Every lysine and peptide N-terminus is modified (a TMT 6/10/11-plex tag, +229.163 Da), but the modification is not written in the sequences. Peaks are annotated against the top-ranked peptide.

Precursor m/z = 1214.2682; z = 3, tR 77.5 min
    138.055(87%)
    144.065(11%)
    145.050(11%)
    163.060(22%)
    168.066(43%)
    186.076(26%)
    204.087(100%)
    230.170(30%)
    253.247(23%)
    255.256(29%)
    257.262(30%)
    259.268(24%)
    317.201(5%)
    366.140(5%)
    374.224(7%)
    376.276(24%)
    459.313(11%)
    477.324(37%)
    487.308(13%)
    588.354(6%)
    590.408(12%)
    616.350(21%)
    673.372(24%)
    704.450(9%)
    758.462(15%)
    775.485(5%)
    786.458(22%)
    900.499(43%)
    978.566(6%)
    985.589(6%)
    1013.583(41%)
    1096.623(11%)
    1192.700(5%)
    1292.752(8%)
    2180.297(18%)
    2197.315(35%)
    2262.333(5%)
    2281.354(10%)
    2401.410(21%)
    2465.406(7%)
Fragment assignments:
138.06 → oxonium HexNAc fragment
144.07 → oxonium HexNAc fragment
168.07 → oxonium HexNAc-2H2O
186.08 → oxonium HexNAc-H2O
204.09 → oxonium HexNAc
230.17 → cleaved tag
317.20 → b1
366.14 → oxonium HexHexNAc
374.22 → b2
376.28 → y1
459.31 → a3
477.32 → y2
487.31 → b3
588.35 → a4
590.41 → y3
616.35 → b4
673.37 → b5
704.45 → y4
758.46 → y5-NH3
775.49 → y5
786.46 → b6
900.50 → b7
985.59 → a8
1013.58 → b8
1096.62 → b9-CH4SO
2262.33 → Y0
2465.41 → Y1
Peptide matches:
#1 SGLEGLNLM(+15.99)LTLAN(+1378.48)ITK, probability 90%
Molecular formula: C146[13C]8H264N24[15N]2O70S
Precursor error: +0.0 ppm
Bonds covered: 13 of 16
Protein match: p54 protein (p54, O49927)
Position in protein: 317-333
Organism: Pisum sativum
Neutral mass: 3639.783 Da
Residues whose order the peaks leave open: M9-L12

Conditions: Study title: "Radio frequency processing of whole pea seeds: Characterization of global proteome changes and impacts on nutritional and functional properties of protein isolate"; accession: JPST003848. Organism(s): Lathyrus oleraceus subsp. oleraceus. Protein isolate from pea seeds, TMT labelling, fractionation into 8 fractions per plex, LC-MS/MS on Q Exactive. The sample: material: seed protein isolate. Proteins were subjected to digestion with trypsin. The mass spectrometer used for acquisition was Q Exactive.